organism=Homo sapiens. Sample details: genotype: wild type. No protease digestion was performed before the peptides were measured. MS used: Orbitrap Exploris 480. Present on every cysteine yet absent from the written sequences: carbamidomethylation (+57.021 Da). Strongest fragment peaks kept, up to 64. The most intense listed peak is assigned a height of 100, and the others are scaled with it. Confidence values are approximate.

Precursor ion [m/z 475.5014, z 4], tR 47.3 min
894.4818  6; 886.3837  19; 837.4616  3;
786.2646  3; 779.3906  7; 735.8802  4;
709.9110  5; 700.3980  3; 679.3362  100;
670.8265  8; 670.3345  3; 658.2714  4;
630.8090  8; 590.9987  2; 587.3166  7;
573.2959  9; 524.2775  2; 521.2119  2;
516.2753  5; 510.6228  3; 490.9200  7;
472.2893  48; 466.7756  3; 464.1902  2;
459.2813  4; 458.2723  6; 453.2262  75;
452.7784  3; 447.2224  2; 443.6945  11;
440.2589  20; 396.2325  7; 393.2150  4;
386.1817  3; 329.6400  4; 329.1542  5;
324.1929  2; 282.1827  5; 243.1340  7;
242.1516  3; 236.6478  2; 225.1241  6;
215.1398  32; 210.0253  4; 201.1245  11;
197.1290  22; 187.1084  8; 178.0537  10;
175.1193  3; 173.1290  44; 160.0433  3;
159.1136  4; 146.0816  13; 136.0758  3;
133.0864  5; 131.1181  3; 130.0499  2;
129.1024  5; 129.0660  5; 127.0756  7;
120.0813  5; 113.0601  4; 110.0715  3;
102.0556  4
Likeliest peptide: EIVSIPDNHGHIDPSLR
Match probability: 99%
Modifications: none
Calculated monoisotopic mass: 1897.9646 Da
Precursor error: +6.2 ppm
Explained intensity: 68%
Backbone bonds with an ion: 13 of 16
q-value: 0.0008
Protein match: Retinoic acid receptor responder protein 1 (RARRES1, P49788)
Location: 173-189
Protein's organism: Homo sapiens
Observed mass: 1897.976 Da
Assigned peaks:
894.4818  6 (y8); 886.3837  19 (none); 837.4616  3 (y7);
786.2646  3 (none); 779.3906  7 (y14++); 735.8802  4 (y13++);
709.9110  5 (none); 700.3980  3 (y6); 679.3362  100 (y12++);
670.8265  8 (y12-NH3++); 670.3345  3 (y12-H2O++); 658.2714  4 (int(PDNHGH));
630.8090  8 (y11++); 590.9987  2 (none); 587.3166  7 (y5);
573.2959  9 (y10++); 524.2775  2 (none); 521.2119  2 (int(PDNHG));
516.2753  5 (y9++); 510.6228  3 (none); 490.9200  7 (y13+++);
472.2893  48 (y4); 466.7756  3 (none); 464.1902  2 (int(PDNH));
459.2813  4 (none); 458.2723  6 (none); 453.2262  75 (y12+++);
452.7784  3 (none); 447.2224  2 (none); 443.6945  11 (none);
440.2589  20 (none); 396.2325  7 (none); 393.2150  4 (none);
386.1817  3 (none); 329.6400  4 (none); 329.1542  5 (none);
324.1929  2 (b3-H2O); 282.1827  5 (none); 243.1340  7 (b2);
242.1516  3 (none); 236.6478  2 (y4++); 225.1241  6 (b2-H2O);
215.1398  32 (a2); 210.0253  4 (none); 201.1245  11 (int(SI));
197.1290  22 (none); 187.1084  8 (int(VS)); 178.0537  10 (none);
175.1193  3 (y1); 173.1290  44 (int(SI-CO)); 160.0433  3 (none);
159.1136  4 (int(VS-CO)); 146.0816  13 (none); 136.0758  3 (none);
133.0864  5 (none); 131.1181  3 (none); 130.0499  2 (none);
129.1024  5 (none); 129.0660  5 (none); 127.0756  7 (none);
120.0813  5 (none); 113.0601  4 (none); 110.0715  3 (imm. H);
102.0556  4 (a1)